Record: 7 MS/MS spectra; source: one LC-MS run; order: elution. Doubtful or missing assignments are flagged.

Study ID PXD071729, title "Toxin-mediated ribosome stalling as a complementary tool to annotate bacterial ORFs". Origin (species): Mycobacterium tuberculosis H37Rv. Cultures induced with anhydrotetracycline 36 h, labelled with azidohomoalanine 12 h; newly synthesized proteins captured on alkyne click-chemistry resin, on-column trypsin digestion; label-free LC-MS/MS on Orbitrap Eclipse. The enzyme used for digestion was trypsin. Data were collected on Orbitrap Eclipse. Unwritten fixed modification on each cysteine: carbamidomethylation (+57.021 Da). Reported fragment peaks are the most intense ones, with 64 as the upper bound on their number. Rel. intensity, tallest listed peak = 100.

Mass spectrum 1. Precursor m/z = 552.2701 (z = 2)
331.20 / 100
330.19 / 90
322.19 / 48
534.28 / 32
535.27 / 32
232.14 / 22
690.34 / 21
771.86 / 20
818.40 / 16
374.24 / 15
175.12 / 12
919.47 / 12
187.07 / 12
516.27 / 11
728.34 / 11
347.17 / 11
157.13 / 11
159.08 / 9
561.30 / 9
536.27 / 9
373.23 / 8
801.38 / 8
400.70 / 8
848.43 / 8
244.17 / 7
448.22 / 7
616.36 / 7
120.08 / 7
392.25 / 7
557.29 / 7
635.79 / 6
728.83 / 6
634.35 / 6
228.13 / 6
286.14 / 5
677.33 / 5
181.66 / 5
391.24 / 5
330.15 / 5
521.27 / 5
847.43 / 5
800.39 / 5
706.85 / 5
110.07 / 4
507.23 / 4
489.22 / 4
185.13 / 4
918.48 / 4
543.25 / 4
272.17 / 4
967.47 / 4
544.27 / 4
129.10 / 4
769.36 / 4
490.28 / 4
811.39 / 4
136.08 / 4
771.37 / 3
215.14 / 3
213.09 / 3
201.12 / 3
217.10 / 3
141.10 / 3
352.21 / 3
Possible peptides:
1. DAVQELTN(+0.98)GR [0.99]
Formula: C44H74N14O19
Theoretical neutral mass: 1102.5255 Da
Intensity explained: 20%
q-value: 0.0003
Protein: Probable NADPH quinone oxidoreductase FadB4 (NADPH:quinone reductase) (Zeta-crystallin) (fadB4, P95185)
Taxon: Mycobacterium tuberculosis
Labelled peaks: 232.14 is y2, 690.34 is y6, 818.40 is y7, 175.12 is y1, 187.07 is b2, 347.17 is y3, 159.08 is a2, 561.30 is y5, 801.38 is y7-NH3, 400.70 is y7-H2O^2+, 448.22 is y4, 286.14 is b3, 800.39 is y7-H2O

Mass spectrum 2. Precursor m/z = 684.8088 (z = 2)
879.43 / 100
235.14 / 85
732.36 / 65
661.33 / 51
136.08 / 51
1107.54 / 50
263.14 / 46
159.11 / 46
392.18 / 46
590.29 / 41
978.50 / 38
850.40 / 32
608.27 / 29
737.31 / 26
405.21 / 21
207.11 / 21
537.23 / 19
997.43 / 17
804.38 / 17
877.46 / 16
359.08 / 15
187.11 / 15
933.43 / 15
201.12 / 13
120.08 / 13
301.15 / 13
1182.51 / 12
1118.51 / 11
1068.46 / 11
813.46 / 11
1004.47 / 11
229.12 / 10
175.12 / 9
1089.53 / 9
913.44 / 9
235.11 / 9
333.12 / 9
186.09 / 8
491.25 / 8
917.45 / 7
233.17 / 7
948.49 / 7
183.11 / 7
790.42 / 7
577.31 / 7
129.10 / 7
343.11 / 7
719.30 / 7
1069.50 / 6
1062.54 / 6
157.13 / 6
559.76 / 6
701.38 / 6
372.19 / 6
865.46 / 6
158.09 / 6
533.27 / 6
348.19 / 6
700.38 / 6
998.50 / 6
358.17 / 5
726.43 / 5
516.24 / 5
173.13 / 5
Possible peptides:
1. SVNAM(+15.99)LEAGW(+31.99)DK [0.85]
2. something else [0.15]
Formula: C57H89N15O22S
Theoretical neutral mass: 1367.6027 Da
Intensity explained: 23%
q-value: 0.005
Protein: Broad-specificity linear acyl-CoA dehydrogenase FadE5 (fadE5, O53666)
Taxon: Mycobacterium tuberculosis
Labelled peaks: 159.11 is a2, 850.40 is y7, 608.27 is y5, 737.31 is y6, 537.23 is y4, 997.43 is y8, 187.11 is b2, 933.43 is y8-CH4SO, 301.15 is b3, 1182.51 is y10, 1118.51 is y10-CH4SO, 1068.46 is y9, 1004.47 is y9-CH4SO, 129.10 is y1-H2O, 719.30 is y6-H2O, 372.19 is b4

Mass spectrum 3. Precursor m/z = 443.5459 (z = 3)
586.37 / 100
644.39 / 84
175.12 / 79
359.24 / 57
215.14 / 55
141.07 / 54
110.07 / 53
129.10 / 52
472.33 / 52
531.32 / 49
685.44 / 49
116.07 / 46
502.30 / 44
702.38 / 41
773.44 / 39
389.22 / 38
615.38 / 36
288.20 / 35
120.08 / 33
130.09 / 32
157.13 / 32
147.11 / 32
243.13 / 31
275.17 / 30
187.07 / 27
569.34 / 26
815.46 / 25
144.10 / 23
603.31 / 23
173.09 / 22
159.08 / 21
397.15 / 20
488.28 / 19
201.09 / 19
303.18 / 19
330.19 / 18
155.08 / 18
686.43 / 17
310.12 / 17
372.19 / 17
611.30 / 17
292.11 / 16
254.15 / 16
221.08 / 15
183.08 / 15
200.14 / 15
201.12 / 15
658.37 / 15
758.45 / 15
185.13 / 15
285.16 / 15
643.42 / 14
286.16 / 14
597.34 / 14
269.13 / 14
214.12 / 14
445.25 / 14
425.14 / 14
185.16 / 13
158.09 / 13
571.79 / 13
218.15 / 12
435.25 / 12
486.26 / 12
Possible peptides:
1. ADGDHW(+31.99)ILNGAK [0.85]
2. something else [0.15]
Formula: C57H85N17O20
Theoretical neutral mass: 1327.6157 Da
Intensity explained: 26%
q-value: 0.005
Protein: Probable acyl-CoA dehydrogenase FadE25 (fadE25, P9WQG1)
Taxon: Mycobacterium tuberculosis
Labelled peaks: 110.07 is H immonium, 129.10 is y1-H2O, 502.30 is y5, 389.22 is y4, 615.38 is y6, 130.09 is y1-NH3, 147.11 is y1, 275.17 is y3, 187.07 is b2, 159.08 is a2, 310.12 is GDH internal, 372.19 is y4-NH3, 200.14 is y2-H2O, 201.12 is y2-NH3, 285.16 is LNG internal, 425.14 is DGDH internal, 571.79 is y10^2+, 218.15 is y2

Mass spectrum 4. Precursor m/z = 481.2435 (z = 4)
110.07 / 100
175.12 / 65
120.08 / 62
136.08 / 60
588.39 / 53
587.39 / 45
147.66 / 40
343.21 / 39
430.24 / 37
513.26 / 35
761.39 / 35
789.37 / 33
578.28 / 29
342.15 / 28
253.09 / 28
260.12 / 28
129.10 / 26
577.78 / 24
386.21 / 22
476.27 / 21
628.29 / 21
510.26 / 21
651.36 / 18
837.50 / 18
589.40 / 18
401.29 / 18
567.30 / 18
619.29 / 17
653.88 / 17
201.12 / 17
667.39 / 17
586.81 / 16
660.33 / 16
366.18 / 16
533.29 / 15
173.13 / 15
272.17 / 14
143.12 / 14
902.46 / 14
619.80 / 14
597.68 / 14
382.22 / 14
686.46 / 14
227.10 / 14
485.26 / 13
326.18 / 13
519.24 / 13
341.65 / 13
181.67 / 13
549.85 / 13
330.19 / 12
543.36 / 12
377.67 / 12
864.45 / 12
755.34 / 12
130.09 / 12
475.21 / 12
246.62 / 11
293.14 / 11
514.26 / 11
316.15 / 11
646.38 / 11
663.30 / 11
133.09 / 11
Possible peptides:
1. RPGAMFELHDTVHSPAR via the M+1 peak [0.99]
Formula: C83H129N27O24S
Theoretical neutral mass: 1919.9424 Da
Intensity explained: 41%
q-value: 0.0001
Protein: Uncharacterized protein Rv2926c (Rv2926c, P9WL17)
Taxon: Mycobacterium tuberculosis
Labelled peaks: 110.07 is H immonium, 175.12 is y1, 120.08 is F immonium, 343.21 is y3, 430.24 is y4, 513.26 is b5, 789.37 is b7, 578.28 is b10^2+ isotope, 577.78 is b10^2+, 628.29 is b11^2+, 510.26 is y9^2+, 567.30 is y5, 619.29 is b11-H2O^2+, 660.33 is b6, 366.18 is LHD internal, 902.46 is b8, 382.22 is b4, 326.18 is y3-NH3, 316.15 is DTV internal

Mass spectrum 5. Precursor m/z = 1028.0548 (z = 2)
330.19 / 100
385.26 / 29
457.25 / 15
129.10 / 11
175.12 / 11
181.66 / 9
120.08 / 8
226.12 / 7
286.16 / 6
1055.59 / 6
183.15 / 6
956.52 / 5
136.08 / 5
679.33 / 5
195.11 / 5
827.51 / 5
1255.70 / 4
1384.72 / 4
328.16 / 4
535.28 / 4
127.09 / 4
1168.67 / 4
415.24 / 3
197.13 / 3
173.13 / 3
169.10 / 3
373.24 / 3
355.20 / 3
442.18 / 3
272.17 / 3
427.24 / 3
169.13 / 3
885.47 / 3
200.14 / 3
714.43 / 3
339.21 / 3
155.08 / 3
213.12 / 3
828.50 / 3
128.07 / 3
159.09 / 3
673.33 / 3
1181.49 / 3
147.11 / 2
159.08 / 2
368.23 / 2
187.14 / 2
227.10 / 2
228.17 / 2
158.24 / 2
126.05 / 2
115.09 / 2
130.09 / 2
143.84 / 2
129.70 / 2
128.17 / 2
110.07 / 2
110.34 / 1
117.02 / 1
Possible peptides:
1. KVEAELESLVAANVTDPIR via the M+1 peak [0.90]
Formula: C89H152N24O31
Theoretical neutral mass: 2053.1055 Da
Intensity explained: 21%
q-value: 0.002
Protein: Ribonuclease J (rnj, P9WGZ9)
Taxon: Mycobacterium tuberculosis
Labelled peaks: 385.26 is y3, 175.12 is y1, 1055.59 is y10, 956.52 is y9, 1255.70 is y12, 1384.72 is y13, 1168.67 is y11, 885.47 is y8, 339.21 is b3-H2O, 368.23 is y3-NH3, 228.17 is b2

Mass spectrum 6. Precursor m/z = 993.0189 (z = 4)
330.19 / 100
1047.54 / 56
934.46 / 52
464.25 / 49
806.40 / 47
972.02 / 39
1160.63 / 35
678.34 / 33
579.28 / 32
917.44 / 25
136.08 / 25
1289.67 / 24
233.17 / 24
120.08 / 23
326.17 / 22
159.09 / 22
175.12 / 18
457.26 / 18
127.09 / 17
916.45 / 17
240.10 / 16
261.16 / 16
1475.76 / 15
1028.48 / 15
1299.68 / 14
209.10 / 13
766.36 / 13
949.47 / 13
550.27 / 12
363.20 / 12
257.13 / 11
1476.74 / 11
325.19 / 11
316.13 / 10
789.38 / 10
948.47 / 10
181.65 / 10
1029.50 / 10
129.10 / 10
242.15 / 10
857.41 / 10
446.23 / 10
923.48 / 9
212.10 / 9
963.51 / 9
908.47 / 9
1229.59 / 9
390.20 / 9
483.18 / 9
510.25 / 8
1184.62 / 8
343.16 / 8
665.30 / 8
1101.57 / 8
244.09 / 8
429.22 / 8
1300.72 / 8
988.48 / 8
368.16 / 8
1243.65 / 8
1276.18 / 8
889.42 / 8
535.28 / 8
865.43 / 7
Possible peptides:
1. GVQPM(+15.99)LDAVVDYLPSPLDVPPAIGHAPAKEDEEVVRK via the M+1 peak [0.60]
2. something else [0.40]
Labelled peaks: 1047.54 is y29^3+, 972.02 is y18^2+, 136.08 is Y immonium, 1299.68 is y11, 129.10 is a2, 923.48 is y17^2+, 963.51 is y18-NH3^2+, 1184.62 is y10-H2O, 429.22 is y7-NH3^2+, 1276.18 is y24^2+

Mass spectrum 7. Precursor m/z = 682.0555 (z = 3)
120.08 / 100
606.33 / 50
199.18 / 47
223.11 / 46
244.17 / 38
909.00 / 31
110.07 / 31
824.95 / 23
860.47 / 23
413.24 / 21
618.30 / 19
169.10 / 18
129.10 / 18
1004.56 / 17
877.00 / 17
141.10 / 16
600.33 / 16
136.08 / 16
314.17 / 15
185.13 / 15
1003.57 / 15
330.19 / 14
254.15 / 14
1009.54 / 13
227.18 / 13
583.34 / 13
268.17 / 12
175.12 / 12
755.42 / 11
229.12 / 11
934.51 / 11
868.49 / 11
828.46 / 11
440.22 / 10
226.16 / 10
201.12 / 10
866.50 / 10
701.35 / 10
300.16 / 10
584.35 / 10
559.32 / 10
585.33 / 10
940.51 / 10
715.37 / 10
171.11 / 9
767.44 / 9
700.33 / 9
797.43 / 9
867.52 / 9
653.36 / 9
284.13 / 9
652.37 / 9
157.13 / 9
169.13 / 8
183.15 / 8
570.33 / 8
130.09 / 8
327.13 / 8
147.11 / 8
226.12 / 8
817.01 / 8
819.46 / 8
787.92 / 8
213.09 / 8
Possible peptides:
1. LLPADGVM(+15.99)LLHTITGLHPK via the M+2 peak [0.90]
Formula: C93H156N24O25S
Theoretical neutral mass: 2041.1394 Da
Intensity explained: 19%
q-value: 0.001
Protein: Cyclopropane mycolic acid synthase 1 (cmaA1, P9WPB7)
Taxon: Mycobacterium tuberculosis
Labelled peaks: 199.18 is a2, 244.17 is y2, 110.07 is H immonium, 129.10 is y1-H2O, 1003.57 is y9, 227.18 is b2, 226.16 is y2-H2O, 652.37 is y6, 130.09 is y1-NH3, 147.11 is y1